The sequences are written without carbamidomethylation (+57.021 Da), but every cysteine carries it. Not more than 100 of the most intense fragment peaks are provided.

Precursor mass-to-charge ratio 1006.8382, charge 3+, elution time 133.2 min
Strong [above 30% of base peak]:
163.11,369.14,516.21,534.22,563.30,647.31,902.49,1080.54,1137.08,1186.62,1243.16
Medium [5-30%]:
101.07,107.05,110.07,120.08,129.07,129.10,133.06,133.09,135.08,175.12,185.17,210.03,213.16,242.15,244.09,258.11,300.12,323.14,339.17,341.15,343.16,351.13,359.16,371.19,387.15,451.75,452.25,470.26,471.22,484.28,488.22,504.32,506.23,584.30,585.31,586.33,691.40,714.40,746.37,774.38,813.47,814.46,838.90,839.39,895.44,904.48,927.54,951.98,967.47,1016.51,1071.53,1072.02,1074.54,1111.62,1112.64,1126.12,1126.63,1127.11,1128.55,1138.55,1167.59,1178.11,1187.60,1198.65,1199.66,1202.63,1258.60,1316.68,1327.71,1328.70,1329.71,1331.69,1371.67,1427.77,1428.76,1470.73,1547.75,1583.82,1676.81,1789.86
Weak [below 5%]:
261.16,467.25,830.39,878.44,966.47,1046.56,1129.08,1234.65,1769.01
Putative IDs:
- (pyro)-QSTSFLVLQEILESEEKGDPNKPSGFR (prob. 99%)
Modified residues: cyclisation to pyroglutamate on the N-terminus
Elemental formula: C133H208N34O46
Monoisotopic mass: 3017.4982 Da
Precursor mass error: -1.8 ppm
Cleavages seen: 18 of 26
Source protein: PDZ and LIM domain protein 1 (PDLIM1, O00151)
Residues: 212-238
Fragment matches: 175.12 y1, 563.30 y5, 691.40 y6, 902.49 y8, 451.75 y8++, 1074.54 y10, 1202.63 y11, 1331.69 y12, 1547.75 y14, 774.38 y14++, 1676.81 y15, 838.90 y15++, 1789.86 y16, 895.44 y16++, 951.98 y17++, 1016.51 y18++, 1080.54 y19++, 1137.08 y20++, 1186.62 y21++, 1243.16 y22++, 1316.68 y23++, 300.12 b3, 387.15 b4, 534.22 b5, 647.31 b6, 746.37 b7, 830.39 y15-NH3++, 1071.53 y19-H2O++, 1072.02 y19-NH3++, 1128.55 y20-NH3++, 1178.11 y21-NH3++, 1234.65 y22-NH3++, 369.14 b4-H2O, 516.21 b5-H2O, 359.16 a4, 506.23 a5, 185.17 int(LV-CO), 213.16 int(LV), 242.15 int(LQ), 258.11 int(QE), 261.16 int(FL), 371.19 int(LQE), 470.26 int(VLQE), 484.28 int(LQEI), 101.07 imm(Q), 120.08 imm(F)

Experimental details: The sample analysed here came from Homo sapiens. Experimental condition: strain: Huh7.5; material: hepatoma cells; treatment: transfected with eYFP-ATZ; extract: GFP-Trap pull-down of eYFP-ATZ. For digestion, trypsin was used. The experiment used HCD for fragmentation.